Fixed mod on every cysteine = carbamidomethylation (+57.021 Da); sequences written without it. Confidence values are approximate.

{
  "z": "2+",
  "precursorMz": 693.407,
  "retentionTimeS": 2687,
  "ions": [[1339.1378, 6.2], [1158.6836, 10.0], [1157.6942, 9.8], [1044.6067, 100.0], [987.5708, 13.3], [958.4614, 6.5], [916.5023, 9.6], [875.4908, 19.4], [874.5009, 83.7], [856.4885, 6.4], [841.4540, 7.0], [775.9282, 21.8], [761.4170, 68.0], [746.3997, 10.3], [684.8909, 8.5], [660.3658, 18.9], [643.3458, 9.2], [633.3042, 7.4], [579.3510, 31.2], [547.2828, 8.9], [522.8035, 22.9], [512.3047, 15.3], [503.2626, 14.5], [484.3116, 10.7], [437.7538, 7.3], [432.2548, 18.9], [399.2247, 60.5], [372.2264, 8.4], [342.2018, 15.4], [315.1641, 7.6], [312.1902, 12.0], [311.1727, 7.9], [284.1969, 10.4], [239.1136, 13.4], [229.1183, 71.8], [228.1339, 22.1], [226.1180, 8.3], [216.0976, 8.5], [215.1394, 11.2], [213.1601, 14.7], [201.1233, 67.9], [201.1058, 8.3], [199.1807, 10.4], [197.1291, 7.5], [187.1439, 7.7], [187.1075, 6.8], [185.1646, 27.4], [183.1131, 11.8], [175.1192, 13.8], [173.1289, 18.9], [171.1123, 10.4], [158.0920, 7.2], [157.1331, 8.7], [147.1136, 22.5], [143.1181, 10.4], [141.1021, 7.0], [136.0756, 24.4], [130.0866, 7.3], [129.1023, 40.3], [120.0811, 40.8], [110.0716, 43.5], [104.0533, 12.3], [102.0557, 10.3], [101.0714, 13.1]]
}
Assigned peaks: 147.1136 = y(1) +K | 432.2548 = y(3) +RE | 547.2828 = y(4) +D | 660.3658 = y(5) +I | 761.4170 = y(6) +T | 874.5009 = y(7) +I | 437.7538 = y(7)++ | 987.5708 = y(8) +I | 1044.6067 = y(9) +G | 522.8035 = y(9)++ | 1157.6942 = y(10) +I | 579.3510 = y(10)++ | 229.1183 = b(2) +DL | 342.2018 = b(3) +I | 399.2247 = b(4) +G | 512.3047 = b(5) +I | 129.1023 = y(1)-H2O | 130.0866 = y(1)-NH3 | 643.3458 = y(5)-NH3 | 856.4885 = y(7)-H2O | 201.1233 = a(2) | 484.3116 = a(5) | 684.8909 = precursor-NH3++ | 143.1181 = internal-IG-CO | 171.1123 = internal-IG | 187.1439 = internal-IT-CO | 197.1291 = internal-IT-H2O | 215.1394 = internal-IT | 284.1969 = internal-LIG | 102.0557 = immonium E
Leading candidate: DLIGIITIDREK (99%)
Modifications: none; Protein match: short-chain-enoyl-CoA hydratase (crt, E6MHW1); Position in protein: 10-21; Taxon: Pseudoramibacter alactolyticus; Neutral mass: 1384.799 Da

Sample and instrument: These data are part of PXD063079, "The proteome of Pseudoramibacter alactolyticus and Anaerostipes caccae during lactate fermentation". Species listed for the study: Anaerostipes caccae and Pseudoramibacter alactolyticus. Proteomics of the chain-elongating bacteria Pseudoramibacter alactolyticus and Anaerostipes caccae grown on lactate with added acetate. For P. alactolyticus, the effect of leaving out acetate on the soluble proteome was also tested by comparing cultures grown on lactate with and without acetate. Recorded for this sample: material: cells; time: mid-exponential phase. Protein cleavage by trypsin. The instrument was Q Exactive, and the fragmentation method was HCD.